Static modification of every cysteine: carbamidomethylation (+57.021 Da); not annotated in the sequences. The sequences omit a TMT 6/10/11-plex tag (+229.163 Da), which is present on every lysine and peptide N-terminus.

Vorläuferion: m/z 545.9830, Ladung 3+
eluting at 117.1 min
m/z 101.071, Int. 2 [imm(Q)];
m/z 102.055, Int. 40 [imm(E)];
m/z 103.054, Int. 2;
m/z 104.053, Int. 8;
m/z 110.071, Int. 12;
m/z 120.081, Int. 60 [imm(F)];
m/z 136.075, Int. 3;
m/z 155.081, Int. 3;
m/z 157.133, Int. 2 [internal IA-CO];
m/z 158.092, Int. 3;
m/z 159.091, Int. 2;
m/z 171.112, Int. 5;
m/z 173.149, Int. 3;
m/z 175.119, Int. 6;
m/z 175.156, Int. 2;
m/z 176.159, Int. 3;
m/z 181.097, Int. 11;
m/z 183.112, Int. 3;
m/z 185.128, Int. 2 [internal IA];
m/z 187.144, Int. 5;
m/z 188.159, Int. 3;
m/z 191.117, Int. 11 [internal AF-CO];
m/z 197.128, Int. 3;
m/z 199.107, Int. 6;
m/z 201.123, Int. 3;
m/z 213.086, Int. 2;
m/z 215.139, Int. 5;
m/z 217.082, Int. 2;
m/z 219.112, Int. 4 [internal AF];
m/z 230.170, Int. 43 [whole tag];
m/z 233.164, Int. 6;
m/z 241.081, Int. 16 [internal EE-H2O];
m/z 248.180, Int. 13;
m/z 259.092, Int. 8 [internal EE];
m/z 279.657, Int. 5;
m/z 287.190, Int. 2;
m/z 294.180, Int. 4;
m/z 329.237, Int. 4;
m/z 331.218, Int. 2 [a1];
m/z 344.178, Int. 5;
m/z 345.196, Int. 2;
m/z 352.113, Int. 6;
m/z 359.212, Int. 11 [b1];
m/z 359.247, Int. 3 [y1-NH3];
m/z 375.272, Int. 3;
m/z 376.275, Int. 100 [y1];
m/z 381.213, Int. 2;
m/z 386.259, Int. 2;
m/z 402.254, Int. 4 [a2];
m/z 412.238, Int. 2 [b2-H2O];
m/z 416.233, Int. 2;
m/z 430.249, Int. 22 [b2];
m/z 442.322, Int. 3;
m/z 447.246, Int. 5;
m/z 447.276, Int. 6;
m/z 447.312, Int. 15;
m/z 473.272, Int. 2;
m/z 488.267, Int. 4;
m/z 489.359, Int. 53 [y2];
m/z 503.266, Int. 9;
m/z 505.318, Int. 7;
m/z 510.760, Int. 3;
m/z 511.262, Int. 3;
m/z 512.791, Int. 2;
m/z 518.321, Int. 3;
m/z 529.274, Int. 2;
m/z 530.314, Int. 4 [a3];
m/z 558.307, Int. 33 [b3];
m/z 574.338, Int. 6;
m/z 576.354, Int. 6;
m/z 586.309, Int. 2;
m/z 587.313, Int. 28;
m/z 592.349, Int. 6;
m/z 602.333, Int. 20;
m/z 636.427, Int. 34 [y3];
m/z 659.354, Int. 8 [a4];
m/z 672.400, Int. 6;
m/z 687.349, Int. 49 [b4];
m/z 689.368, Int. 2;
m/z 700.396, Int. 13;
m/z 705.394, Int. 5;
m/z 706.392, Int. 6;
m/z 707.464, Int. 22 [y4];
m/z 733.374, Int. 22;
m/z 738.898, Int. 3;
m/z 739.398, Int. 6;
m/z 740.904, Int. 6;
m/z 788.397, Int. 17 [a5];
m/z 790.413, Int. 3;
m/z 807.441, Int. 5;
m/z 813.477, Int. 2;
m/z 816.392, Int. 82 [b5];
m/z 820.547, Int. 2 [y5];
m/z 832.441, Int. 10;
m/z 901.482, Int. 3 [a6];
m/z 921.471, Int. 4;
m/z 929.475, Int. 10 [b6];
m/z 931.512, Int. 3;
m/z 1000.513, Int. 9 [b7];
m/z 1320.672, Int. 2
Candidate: EAQEEIAFLK
Probability correct: 99%
PTMs: only the fixed ones
Molecular formula: C69[13C]8H124N14[15N]2O22
Monoisotopic mass: 1634.9285 Da
Mass error: -0.8 ppm
Intensity explained: 63%
Cleavages seen: 9 of 9
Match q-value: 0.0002
From protein: Golgb1 protein (Golgb1, B2RWW2)
Location: 578-587
Observed mass: 1634.927 Da
Stretches of unproven order: none

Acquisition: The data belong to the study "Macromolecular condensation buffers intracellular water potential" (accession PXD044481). Sample source (organism): Mus musculus. Recorded for this sample: material: primary lung fibroblasts; tmt channels: control, hypoosmotic, hyperosmotic, low temperature, high temperature (duplicates) mixed in one run. Digestion protease: trypsin. Instrument: Q Exactive; fragmentation: HCD.